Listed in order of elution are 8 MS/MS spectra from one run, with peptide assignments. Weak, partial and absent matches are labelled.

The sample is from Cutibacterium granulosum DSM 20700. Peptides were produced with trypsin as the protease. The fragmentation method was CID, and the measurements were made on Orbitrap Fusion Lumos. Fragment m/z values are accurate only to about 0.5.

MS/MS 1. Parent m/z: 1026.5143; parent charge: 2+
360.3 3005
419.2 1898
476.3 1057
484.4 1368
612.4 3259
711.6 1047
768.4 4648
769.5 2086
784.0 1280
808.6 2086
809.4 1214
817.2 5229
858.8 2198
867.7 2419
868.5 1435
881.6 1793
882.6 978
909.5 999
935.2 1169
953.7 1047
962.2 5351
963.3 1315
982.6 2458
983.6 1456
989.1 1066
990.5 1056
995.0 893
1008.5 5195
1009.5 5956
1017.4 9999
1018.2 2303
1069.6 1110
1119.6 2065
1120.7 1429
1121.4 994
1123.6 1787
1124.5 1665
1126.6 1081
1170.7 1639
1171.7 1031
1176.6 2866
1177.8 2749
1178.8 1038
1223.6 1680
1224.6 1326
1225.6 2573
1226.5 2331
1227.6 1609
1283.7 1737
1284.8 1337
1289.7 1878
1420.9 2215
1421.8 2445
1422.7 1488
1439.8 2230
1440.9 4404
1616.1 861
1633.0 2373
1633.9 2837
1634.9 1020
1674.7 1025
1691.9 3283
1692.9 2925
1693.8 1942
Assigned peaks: 360.3 [y3 +GRK] | 612.4 [y5 +HD] | 768.4 [y7 +GV] | 881.6 [y8 +I] | 982.6 [y9 +T] | 1119.6 [y10 +H] | 1176.6 [y11 +G] | 1289.7 [y12 +I] | 1420.9 [y13 +M] | 1633.0 [y15 +PD] | 817.2 [y15^2] | 867.7 [y16^2 +T] | 419.2 [b4] | 1069.6 [b10] | 1170.7 [b11 +T] | 1283.7 [b12 +I] | 1439.8 [b14 +GV] | 1691.9 [b16 +HD] | 1421.8 [b14-H2O] | 1017.4 [parent-H2O^2] | 769.5 [y7 M+1] | 882.6 [y8 M+1] | 983.6 [y9 M+1] | 1120.7 [y10 M+1] | 1171.7 [b11 M+1] | 1284.8 [b12 M+1] | 1422.7 [b14-H2O M+1] | 1633.9 [y15 M+1] | 1692.9 [b16 M+1]
Possible identities: {"SMVTPDMIGHTIGVHDGRK selected as M+1": "99%"}
Protein: Small ribosomal subunit protein uS19 (rpsS, U1GDL4) | Location: 38-56 | Measured neutral mass: 2051.014 Da (M+1 peak)

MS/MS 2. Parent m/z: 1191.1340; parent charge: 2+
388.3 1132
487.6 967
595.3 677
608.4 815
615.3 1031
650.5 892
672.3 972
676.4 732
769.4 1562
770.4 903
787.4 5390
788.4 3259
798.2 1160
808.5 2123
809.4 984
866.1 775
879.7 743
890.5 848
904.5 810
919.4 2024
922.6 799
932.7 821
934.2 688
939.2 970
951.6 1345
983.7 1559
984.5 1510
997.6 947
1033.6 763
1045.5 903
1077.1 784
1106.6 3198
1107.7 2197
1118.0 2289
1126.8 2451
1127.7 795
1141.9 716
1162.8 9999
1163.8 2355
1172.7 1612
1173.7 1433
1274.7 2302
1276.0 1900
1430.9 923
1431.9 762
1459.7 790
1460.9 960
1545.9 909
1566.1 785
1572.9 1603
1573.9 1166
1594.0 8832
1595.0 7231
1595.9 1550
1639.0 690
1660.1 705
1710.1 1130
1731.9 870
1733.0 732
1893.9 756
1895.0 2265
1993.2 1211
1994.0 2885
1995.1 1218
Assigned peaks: 388.3 [y3 +LQK] | 650.5 [y5 +YV] | 808.5 [y7 +SA] | 798.2 [y13^2] | 1710.1 [y14 +D] | 1141.9 [y19^2] | 672.3 [b6] | 787.4 [b7 +D] | 1106.6 [b9 +YR] | 1460.9 [b12 +PQQ[+0.9840]] | 1731.9 [b15 +ISA] | 1895.0 [b16 +Y] | 1994.0 [b17 +V] | 997.6 [b17^2] | 904.5 [y8-NH3] | 1033.6 [y9-NH3] | 769.4 [b7-H2O] | 922.6 [a8] | 1545.9 [a13] | 788.4 [b7 M+1] | 809.4 [y7 M+1] | 1107.7 [b9 M+1] | 1733.0 [b15 M+1] | 1995.1 [b17 M+1]
Possible identities: {"VSIDEKDYRPQQ[+0.9840]ISAYVLQK": "50%", "VSIDEKDYRPQQISAYVLQK selected as M+1": "25%", "VSIDEKDYRPQ[+0.9840]QISAYVLQK": "15%", "none of these": "10%"}
Protein: Chaperone protein DnaK (dnaK, U1FCX6) | Location: 79-98 | Measured neutral mass: 2380.253 Da

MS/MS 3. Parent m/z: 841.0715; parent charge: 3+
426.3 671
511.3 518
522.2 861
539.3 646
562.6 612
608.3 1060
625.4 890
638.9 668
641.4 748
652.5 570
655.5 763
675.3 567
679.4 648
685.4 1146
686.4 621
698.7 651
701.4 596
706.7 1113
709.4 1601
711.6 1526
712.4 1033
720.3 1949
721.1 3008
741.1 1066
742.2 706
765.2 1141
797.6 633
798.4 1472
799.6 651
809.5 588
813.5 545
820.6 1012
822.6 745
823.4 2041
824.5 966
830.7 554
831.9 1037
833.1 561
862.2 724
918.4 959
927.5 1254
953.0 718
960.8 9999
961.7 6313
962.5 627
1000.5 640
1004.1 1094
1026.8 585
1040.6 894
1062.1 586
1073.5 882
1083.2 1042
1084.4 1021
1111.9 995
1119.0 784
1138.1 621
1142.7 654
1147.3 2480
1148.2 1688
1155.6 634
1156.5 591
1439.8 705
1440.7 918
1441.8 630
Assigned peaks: 522.2 [y5] | 685.4 [y6 +Y] | 798.4 [y7 +L] | 927.5 [y8 +E] | 1040.6 [y9 +I] | 1155.6 [y10 +D] | 1111.9 [y20^2] | 1147.3 [y21^2 +A] | 765.2 [y21^3] | 652.5 [b6] | 709.4 [b7 +G] | 741.1 [b14^2] | 797.6 [b15^2 +I] | 862.2 [b16^2 +E] | 918.4 [b17^2 +L] | 686.4 [y6 M+1] | 799.6 [y7 M+1]
Possible identities: {"NIATDHGFTLTGHDIELYGTC[+57.0215]GK selected as M+1": "99%"}
Measured neutral mass: 2520.193 Da (M+1 peak)

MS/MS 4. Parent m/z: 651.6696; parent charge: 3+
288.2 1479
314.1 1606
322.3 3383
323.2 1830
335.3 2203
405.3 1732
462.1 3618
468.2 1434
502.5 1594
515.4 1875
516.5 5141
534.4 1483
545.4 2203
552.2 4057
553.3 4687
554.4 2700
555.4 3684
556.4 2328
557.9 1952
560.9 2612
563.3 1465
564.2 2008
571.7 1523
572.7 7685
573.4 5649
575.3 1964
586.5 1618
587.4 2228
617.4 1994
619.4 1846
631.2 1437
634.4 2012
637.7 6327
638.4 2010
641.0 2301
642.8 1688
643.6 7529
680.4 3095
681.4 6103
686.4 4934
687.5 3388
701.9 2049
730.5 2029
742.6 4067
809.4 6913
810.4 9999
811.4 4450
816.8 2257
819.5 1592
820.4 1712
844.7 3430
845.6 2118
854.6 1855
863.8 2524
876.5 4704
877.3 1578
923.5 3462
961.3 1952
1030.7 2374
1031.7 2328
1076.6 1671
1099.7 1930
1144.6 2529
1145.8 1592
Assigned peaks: 322.3 [y2 +FR] | 552.2 [y4 +DD] | 680.4 [y5 +Q] | 809.4 [y6 +E] | 405.3 [y6^2] | 573.4 [b5] | 844.7 [b8 +GTL] | 1030.7 [b9 +W] | 572.7 [b10^2 +I] | 845.6 [b8 M+1]
Possible identities: {"KVPFTGTLWIEQDDFR selected as M+1": "40%", "KVPFTGTLWIEQ[+0.9840]DDFR": "35%", "none of these": "25%"}
Measured neutral mass: 1951.987 Da (M+1 peak)

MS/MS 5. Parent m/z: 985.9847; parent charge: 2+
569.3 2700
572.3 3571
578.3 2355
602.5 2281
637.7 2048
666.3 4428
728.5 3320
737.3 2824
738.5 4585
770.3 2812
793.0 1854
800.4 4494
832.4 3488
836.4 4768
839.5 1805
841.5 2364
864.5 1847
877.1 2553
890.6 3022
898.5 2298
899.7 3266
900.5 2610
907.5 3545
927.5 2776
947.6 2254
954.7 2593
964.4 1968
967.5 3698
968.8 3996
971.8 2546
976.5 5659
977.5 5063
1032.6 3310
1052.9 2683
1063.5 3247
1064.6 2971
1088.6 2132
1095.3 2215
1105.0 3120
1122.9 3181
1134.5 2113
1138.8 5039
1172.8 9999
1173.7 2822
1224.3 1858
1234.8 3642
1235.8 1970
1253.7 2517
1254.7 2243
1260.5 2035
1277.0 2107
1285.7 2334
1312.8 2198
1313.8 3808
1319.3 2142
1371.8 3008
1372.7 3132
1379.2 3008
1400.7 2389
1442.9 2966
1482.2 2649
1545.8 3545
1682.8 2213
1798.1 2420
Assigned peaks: 666.3 [y5] | 737.3 [y6 +A] | 836.4 [y7 +V] | 907.5 [y8 +A] | 1371.8 [y12] | 1442.9 [y13 +A] | 964.4 [b9] | 1063.5 [b10 +V] | 1134.5 [b11 +A] | 898.5 [b17^2] | 976.5 [parent-H2O^2] | 1372.7 [y12 M+1]
Possible identities: {"AFAHTASYDVAVASWFAR selected as M+1": "90%"}
Protein: Bifunctional purine biosynthesis protein PurH (purH, U1F9S8) | Location: 177-194 | Measured neutral mass: 1969.955 Da (M+1 peak)

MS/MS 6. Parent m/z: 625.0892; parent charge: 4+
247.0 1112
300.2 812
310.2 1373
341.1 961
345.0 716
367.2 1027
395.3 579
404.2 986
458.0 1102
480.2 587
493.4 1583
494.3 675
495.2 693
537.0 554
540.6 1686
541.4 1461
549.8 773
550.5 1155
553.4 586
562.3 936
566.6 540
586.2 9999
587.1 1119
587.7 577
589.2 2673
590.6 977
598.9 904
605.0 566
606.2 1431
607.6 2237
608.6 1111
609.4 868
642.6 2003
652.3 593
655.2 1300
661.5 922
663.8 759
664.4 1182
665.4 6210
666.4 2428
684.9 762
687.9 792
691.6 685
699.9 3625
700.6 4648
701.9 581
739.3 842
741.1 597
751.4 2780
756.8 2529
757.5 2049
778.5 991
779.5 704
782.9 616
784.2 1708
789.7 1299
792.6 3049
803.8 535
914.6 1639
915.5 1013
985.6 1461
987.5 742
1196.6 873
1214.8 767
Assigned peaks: 480.2 [y4] | 586.2 [y12^2] | 642.6 [y13^2 +L] | 699.9 [y14^2 +D] | 756.8 [y15^2 +L] | 247.0 [b2 +MD] | 914.6 [b8] | 458.0 [b8^2] | 985.6 [b9 +A] | 493.4 [b9^2] | 549.8 [b10^2 +L] | 607.6 [b11^2 +D] | 663.8 [b12^2 +L] | 1196.6 [b11-NH3]
Possible identities: {"MDTSRPIIALDLPSAGHALGFVSK selected as M+1": "90%"}
Protein: Orotidine 5'-phosphate decarboxylase (pyrF, A0A9X5LTV6) | Location: 1-24 | Measured neutral mass: 2496.328 Da (M+1 peak)

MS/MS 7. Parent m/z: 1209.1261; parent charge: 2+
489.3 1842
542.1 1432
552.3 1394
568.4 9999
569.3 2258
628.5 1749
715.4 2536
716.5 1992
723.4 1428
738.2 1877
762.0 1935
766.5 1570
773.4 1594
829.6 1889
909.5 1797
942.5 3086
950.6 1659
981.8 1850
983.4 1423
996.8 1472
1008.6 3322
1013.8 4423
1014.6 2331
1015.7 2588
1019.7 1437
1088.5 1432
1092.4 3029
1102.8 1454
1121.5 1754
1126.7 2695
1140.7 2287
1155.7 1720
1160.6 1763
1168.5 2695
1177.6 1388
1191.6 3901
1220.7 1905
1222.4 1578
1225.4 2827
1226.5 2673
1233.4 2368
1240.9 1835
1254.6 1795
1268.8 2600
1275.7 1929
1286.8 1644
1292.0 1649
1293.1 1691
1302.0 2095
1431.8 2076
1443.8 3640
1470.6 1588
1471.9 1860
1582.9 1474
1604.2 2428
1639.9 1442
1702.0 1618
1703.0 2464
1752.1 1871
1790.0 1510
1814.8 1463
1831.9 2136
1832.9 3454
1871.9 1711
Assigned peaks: 568.4 [y6] | 715.4 [y7 +F] | 1013.8 [y10 +NAL] | 1126.7 [y11 +I] | 1582.9 [y15] | 1160.6 [b11-H2O] | 1831.9 [b17-H2O] | 1832.9 [b17-NH3] | 569.3 [y6 M+1] | 1014.6 [y10 M+1]
Possible identities: {"LEGFN[+0.9840]GTDEDVLINALFPGVAPK": "40%", "LEGFNGTDEDVLINALFPGVAPK selected as M+1": "25%", "none of these": "35%"}
Measured neutral mass: 2416.238 Da

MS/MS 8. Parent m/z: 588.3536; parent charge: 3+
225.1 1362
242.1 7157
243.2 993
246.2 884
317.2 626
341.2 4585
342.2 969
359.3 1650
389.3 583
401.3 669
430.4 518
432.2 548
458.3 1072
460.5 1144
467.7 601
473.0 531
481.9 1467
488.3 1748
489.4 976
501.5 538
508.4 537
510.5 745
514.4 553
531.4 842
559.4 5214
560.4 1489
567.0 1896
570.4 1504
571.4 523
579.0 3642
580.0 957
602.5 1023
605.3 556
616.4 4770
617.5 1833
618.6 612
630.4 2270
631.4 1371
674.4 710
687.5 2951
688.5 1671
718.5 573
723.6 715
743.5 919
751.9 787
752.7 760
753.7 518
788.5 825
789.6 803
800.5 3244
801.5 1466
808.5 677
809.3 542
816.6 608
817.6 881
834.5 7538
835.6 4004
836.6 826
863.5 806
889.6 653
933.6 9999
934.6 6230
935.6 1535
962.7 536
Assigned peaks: 317.2 [y3 +GIK] | 430.4 [y4 +L] | 559.4 [y5 +E] | 630.4 [y6 +A] | 743.5 [y7 +I] | 800.5 [y8 +G] | 514.4 [y11^2 +AGV] | 225.1 [b4^2] | 863.5 [b10] | 962.7 [b11 +V] | 481.9 [b11^2] | 510.5 [b12^2 +G] | 567.0 [b13^2 +I] | 602.5 [b14^2 +A] | 723.6 [b16^2 +EL] | 751.9 [b17^2 +G] | 808.5 [b18^2 +I] | 242.1 [y2-H2O] | 488.3 [b5-H2O] | 616.4 [b7-H2O] | 788.5 [b9-H2O] | 560.4 [y5 M+1] | 617.5 [b7-H2O M+1] | 801.5 [y8 M+1]
Possible identities: {"IVVHGAGTAGVGIAELGIK selected as M+1": "90%"}
Measured neutral mass: 1762.039 Da (M+1 peak)